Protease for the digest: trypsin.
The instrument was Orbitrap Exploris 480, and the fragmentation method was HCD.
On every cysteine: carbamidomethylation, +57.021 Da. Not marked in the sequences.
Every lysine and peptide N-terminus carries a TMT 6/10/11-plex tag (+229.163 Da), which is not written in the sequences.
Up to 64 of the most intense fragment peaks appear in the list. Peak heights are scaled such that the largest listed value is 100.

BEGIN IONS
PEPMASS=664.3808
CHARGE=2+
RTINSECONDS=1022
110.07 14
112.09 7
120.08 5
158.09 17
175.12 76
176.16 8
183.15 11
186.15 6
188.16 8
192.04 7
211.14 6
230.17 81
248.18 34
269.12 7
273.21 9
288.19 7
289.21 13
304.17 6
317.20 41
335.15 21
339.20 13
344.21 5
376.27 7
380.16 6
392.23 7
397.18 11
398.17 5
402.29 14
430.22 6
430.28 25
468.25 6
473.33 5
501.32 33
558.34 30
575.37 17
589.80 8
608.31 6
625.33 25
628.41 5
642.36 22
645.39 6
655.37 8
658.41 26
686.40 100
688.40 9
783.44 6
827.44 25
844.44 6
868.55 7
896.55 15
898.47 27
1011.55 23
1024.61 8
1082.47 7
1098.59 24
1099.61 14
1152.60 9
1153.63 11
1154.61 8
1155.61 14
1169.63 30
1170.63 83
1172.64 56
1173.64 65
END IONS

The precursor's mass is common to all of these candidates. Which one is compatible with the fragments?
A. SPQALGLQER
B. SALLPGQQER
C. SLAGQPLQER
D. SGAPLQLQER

C
Matching the b and y ions to the spectrum gives 8 for A, 9 for B, 15 for C and 8 for D.

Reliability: 99%
Ion assignments: 175.12 y1, 304.17 y2, 642.36 y5, 827.44 y7, 898.47 y8, 1011.55 y9, 317.20 b1, 430.28 b2, 501.32 b3, 558.34 b4, 686.40 b5, 783.44 b6, 896.55 b7, 1024.61 b8, 1153.63 b9, 158.09 y1-NH3, 625.33 y5-NH3, 289.21 a1, 402.29 a2, 473.33 a3, 658.41 a5, 868.55 a7, 655.37 parent-H2O^2, 183.15 int(PL-CO), 211.14 int(PL), 339.20 int(QPL), 468.25 int(PLQE), 112.09 imm(R-NH3), 230.17 cleaved tag